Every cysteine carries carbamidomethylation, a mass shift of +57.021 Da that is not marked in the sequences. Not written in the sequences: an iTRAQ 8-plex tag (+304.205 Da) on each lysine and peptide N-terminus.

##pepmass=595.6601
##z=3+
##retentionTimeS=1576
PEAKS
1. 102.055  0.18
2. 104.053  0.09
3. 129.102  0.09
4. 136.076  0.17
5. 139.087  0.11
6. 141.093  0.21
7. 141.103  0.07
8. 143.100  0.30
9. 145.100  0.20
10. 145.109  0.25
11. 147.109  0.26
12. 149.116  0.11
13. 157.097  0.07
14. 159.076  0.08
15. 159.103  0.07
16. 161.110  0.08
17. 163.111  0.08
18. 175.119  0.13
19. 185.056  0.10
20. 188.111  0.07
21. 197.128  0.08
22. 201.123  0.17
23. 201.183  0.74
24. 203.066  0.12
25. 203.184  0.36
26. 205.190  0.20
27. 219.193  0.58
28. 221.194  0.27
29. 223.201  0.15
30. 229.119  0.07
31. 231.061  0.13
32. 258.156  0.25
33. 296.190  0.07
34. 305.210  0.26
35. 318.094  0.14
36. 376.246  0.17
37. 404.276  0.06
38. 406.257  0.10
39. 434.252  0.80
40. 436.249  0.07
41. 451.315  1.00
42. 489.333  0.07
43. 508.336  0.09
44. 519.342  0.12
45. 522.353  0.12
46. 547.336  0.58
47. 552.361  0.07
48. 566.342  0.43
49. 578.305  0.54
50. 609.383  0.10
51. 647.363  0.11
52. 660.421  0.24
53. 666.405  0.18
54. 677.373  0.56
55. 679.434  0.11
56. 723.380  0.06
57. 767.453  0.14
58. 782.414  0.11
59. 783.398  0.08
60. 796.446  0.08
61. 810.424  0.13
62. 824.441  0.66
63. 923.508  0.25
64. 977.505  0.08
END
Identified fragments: y1 +K at 451.315, y2 +D at 566.342, y3 +L at 679.434, b1 +E at 434.252, b2 +L at 547.336, b3 +L at 660.421, b6 +SN[Deamidated]D at 977.505, a1 at 406.257, a2 at 519.342, SN[Deamidated]D internal at 318.094, immonium E at 102.055, cleaved tag at 305.210
Best hit: ELLSN[Deamidated]DELDK
Confidence in the match: 95%
Modifications: deamidation on N5
Explained intensity: 30%
Bonds covered: 7 of 9
Observed mass: 1783.958 Da
Order taken from the database: S4-D6

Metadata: The sample was taken from Microcystis aeruginosa. Cleaved with trypsin. Measured on Q Exactive HF (HCD).